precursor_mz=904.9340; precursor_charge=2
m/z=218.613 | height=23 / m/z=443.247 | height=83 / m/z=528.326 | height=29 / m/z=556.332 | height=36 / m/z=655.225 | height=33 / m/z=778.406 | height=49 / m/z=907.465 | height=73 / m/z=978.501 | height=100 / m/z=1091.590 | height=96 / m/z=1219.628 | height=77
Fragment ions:
- 778.406: y6+
- 907.465: y7+ +E
- 978.501: y8+ +A
- 1091.590: y9+ +L
- 1219.628: y10+ +Q
Peptide candidates:
1) AEASC(cam)AQLAELNNYVR | probable
Modifications: carbamidomethylation on C5 | Chemical formula: C75H121N23O27S | Calculated mass: 1807.8523 Da | Intensity explained: 66% | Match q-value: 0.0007 | Protein match: E1 ubiquitin-activating enzyme (Uba1, Q8T0L3) | Residues: 273-288 | Taxon: Drosophila melanogaster | Observed mass: 1807.853 Da

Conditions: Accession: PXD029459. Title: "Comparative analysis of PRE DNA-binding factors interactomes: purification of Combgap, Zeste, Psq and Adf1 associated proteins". The material is from Drosophila melanogaster. Sample conditions: strain: S2 cells; material: nuclear extract; extract: immunoprecipitation eluate. The enzyme used for digestion was trypsin. Data were collected on Orbitrap Fusion Lumos.